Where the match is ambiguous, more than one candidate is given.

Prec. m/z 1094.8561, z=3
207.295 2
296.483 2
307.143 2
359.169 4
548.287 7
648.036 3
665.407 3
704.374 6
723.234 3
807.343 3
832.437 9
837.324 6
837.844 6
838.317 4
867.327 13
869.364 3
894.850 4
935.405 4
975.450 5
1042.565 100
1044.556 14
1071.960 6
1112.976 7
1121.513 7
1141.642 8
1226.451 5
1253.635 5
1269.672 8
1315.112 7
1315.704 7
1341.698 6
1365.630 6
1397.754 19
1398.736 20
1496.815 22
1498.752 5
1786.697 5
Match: GGSM(ox)HM(ox)YAPNFYGGNGIVGAQVPLGAGVGLAC(cam)K (prob. 0.90)
Mods: oxidation on M4, oxidation on M6 and carbamidomethylation on C32; Formula: C143H220N40O43S3; Calculated monoisotopic mass: 3281.5420 Da; Precursor mass error: +1.4 ppm; Matched intensity: 59%; Cleavages seen: 10 of 32; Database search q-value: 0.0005; Order taken from the database: G1-A8, P9-G16, G19-Q21, P23-L24, G25-A26, G27-V28, G29-A31, C32-K33
Matched peaks:
207.295 2 ?
296.483 2 ?
307.143 2 y2
359.169 4 PNF internal
548.287 7 y5
648.036 3 ?
665.407 3 ?
704.374 6 y7
723.234 3 ?
807.343 3 ?
832.437 9 y9
837.324 6 b16++
837.844 6 ?
838.317 4 ?
867.327 13 b8
869.364 3 ?
894.850 4 ?
935.405 4 ?
975.450 5 ?
1042.565 100 y11
1044.556 14 ?
1071.960 6 ?
1112.976 7 ?
1121.513 7 ?
1141.642 8 y12
1226.451 5 ?
1253.635 5 ?
1269.672 8 ?
1315.112 7 ?
1315.704 7 ?
1341.698 6 ?
1365.630 6 ?
1397.754 19 y15
1398.736 20 ?
1496.815 22 y16
1498.752 5 ?
1786.697 5 b17

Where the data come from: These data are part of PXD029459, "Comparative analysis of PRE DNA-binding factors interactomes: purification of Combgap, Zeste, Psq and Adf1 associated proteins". Species sampled: Drosophila melanogaster. Conditions of this sample: strain: S2 cells; material: nuclear extract; extract: immunoprecipitation eluate. Cleaved with trypsin. The spectra were recorded on Orbitrap Fusion Lumos.